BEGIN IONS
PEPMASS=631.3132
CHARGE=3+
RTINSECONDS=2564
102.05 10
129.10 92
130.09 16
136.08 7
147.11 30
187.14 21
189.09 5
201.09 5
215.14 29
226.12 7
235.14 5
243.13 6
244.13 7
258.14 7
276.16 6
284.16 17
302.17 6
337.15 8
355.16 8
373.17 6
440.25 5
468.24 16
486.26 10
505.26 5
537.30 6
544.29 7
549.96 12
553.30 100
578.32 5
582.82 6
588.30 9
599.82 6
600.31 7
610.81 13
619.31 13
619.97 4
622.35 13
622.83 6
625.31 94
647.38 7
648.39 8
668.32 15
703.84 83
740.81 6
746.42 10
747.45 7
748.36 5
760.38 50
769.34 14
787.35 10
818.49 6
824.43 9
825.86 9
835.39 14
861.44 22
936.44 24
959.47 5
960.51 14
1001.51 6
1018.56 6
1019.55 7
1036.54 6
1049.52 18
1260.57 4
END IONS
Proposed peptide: EDKIADDTRTEITGAEK
Confidence: very high, 99%
Chemical formula: C77H130N22O33 | Calculated mass: 1890.9171 Da | Error: +0.4 ppm | From protein: DNA topoisomerase 1 (topA, A0AB37MI84) | Protein positions: 501-517 | Taxon: Bacteroides intestinalis | Stretches of unproven order: T8-I12, T13-A15
Identified fragments: y1 +K (147.11), y2 +E (276.16), y5 +TGA (505.26), y10^2 (553.30), y11^2 +D (610.81), y12^2 +D (668.32), y13^2 +A (703.84), y14^2 +I (760.38), y15^2 +K (824.43), y15^3 (549.96), y16^3 +D (588.30), b3 +EDK (373.17), b4 +I (486.26), b7 +ADD (787.35), y1-H2O (129.10), y1-NH3 (130.09), y2-H2O (258.14), y5-H2O^2 (244.13), y10-H2O^2 (544.29), b3-H2O (355.16), b4-H2O (468.24), b7-H2O (769.34), a1 (102.05), p-H2O^3 (625.31), int(IT-CO) (187.14), int(AE) (201.09), int(IT) (215.14), int(EI) (243.13)

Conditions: Digested with trypsin. Recorded with HCD fragmentation (instrument: Orbitrap Exploris 480).